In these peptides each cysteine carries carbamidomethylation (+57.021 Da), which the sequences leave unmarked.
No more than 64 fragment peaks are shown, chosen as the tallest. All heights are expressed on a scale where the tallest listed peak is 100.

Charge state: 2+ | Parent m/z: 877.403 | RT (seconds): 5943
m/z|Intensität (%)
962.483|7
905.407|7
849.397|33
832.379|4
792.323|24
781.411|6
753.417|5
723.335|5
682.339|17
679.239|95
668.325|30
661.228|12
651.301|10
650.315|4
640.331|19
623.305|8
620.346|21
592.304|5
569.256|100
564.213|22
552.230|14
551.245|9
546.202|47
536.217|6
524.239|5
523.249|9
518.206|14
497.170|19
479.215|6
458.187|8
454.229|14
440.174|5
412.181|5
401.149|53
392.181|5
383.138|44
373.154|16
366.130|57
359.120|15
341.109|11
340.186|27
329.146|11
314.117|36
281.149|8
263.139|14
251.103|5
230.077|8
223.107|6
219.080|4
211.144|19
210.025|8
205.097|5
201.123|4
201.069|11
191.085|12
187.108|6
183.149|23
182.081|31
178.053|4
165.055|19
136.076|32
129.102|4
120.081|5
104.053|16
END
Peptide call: [-17.0265]-QAMSYDLLPIENDVY - 0.99
Modified residues: cyclisation to pyroglutamate on the N-terminus
Molecular formula: C79H116N16O27S
Matched intensity: 81%
Backbone bonds with an ion: 8 of 14
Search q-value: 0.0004
Peak identities: 104.053: imm. M | 136.076: imm. Y | 182.081: y1 | 183.149: internal LP-CO | 191.085: internal MS-CO | 201.069: internal MS-H2O | 211.144: internal LP | 219.080: internal MS | 223.107: internal SY-CO | 230.077: internal ND | 251.103: internal SY | 263.139: y2-H2O | 281.149: y2 | 314.117: b3 | 329.146: internal NDV | 340.186: internal PIE | 341.109: internal END-H2O | 359.120: internal END | 366.130: internal SYD | 373.154: a4 | 383.138: b4-H2O | 392.181: internal YDL | 401.149: b4 | 454.229: internal PIEN | 458.187: internal ENDV | 479.215: internal SYDL | 497.170: internal MSYD | 536.217: a5 | 546.202: b5-H2O | 564.213: b5 | 569.256: internal PIEND | 661.228: b6-H2O | 668.325: internal PIENDV | 679.239: b6 | 792.323: b7 | 832.379: y7-NH3 | 849.397: y7 | 905.407: b8 | 962.483: y8

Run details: Organism: Homo sapiens. Sample conditions: material: prefrontal cortex, sarkosyl-insoluble filament extract; clinical group: FTLD-TDP type C; extract: sarkosyl-insoluble, chymotrypsin digest; fraction: 3. Enzyme: chymotrypsin. Instrument used: Q Exactive Plus. Fragmentation used: HCD.